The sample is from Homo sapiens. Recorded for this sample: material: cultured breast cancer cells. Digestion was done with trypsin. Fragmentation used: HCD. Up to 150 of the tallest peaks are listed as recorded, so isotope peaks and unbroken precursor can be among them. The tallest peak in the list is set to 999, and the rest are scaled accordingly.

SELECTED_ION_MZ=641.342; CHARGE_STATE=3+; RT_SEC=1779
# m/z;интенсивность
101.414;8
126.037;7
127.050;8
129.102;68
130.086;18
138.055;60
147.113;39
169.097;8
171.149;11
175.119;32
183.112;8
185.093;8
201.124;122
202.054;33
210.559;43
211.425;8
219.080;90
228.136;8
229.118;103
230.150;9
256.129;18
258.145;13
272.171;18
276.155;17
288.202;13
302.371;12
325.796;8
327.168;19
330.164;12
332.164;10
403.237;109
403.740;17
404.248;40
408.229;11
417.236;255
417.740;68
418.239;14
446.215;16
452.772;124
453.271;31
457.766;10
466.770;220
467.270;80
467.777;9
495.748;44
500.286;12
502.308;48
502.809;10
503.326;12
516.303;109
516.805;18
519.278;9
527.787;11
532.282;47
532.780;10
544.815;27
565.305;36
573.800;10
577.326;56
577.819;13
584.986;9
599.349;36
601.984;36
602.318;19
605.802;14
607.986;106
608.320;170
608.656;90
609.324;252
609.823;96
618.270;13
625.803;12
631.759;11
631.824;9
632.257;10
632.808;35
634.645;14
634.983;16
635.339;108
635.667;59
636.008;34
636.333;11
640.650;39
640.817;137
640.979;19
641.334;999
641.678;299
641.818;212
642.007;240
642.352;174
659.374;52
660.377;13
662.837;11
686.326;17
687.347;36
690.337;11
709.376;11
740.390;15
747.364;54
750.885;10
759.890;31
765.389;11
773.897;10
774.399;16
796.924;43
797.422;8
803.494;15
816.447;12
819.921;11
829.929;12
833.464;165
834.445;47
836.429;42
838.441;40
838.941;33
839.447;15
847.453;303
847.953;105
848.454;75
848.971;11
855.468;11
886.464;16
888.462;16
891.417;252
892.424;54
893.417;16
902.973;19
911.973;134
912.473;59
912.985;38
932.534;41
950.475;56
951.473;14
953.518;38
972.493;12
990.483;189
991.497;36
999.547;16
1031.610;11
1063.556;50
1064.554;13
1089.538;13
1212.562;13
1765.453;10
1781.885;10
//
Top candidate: VETLRPHVVGSGGNDKEK [0.99]
Modifications: none; Molecular formula: C81H136N26O28; Calculated monoisotopic mass: 1921.0017 Da; Bond coverage: 15 of 17; Protein: Serine/threonine-protein kinase MARK2 (MARK2, Q7KZI7); Protein's organism: Homo sapiens
Fragment ions: 129.102 (y1-H2O) | 130.086 (y1-NH3) | 147.113 (y1) | 201.124 (a2) | 229.118 (b2) | 258.145 (y2-H2O) | 276.155 (y2) | 330.164 (b3) | 404.248 (y3) | 408.229 (b7-H2O++) | 417.236 (b7++) | 417.740 (b7++ iso1) | 418.239 (b7++ iso2) | 446.215 (y9++) | 457.766 (b8-H2O++) | 466.770 (b8++) | 467.270 (b8++ iso1) | 495.748 (y10++) | 500.286 (int. ETLR) | 516.303 (b9++) | 516.805 (b9++ iso1) | 519.278 (y4) | 544.815 (b10++) | 565.305 (y16+++) | 599.349 (b5) | 608.320 (b12-NH3++) | 635.339 (parent-H2O+++) | 690.337 (y6) | 740.390 (y14++) | 747.364 (y7) | 750.885 (b15-H2O++) | 759.890 (b15++) | 796.924 (y15++) | 797.422 (y15++ iso1) | 816.447 (b7-NH3) | 833.464 (b7) | 838.441 (y16-H2O++) | 838.941 (y16-H2O++ iso1) | 839.447 (y16-H2O++ iso2) | 847.453 (y16++) | 847.953 (y16++ iso1) | 848.454 (y16++ iso2) | 888.462 (b17++) | 891.417 (y9) | 892.424 (y9 iso1) | 902.973 (y17-H2O++) | 911.973 (y17++) | 912.473 (y17++ iso1) | 932.534 (b8) | 990.483 (y10) | 1031.610 (b9) | 1089.538 (y11)